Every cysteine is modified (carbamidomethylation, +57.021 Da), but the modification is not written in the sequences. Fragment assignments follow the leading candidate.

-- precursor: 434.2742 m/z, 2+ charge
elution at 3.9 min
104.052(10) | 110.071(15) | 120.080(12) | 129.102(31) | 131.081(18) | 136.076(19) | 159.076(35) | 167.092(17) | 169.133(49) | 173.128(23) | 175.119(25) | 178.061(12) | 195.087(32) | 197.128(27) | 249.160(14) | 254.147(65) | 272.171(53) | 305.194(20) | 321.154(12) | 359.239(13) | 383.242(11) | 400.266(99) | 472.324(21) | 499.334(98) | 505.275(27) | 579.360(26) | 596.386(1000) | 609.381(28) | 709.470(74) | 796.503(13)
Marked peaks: 400.266 [y3]; 499.334 [y4]; 709.470 [y6]; 254.147 [b3-H2O]; 272.171 [y2]; 169.133 [int PV-CO]; 159.076 [b2]; 197.128 [int PV]; 175.119 [y1]; 131.081 [a2]; 796.503 [y7]; 383.242 [y3-NH3]
Putative peptide: ASLPVKPR
Confidence: 0.99
Calculated mass: 866.5338 Da; Mass error: +0.1 ppm; Bonds covered: 6 of 7; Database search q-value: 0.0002; Measured neutral mass: 866.534 Da; Order not fixed by the main ion series: L3-P4

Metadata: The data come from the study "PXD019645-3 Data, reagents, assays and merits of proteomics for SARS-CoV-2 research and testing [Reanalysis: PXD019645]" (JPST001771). Conditions of this sample: material: cells. Digestion of the proteins employed trypsin. Instrument for these spectra: Orbitrap Fusion Lumos.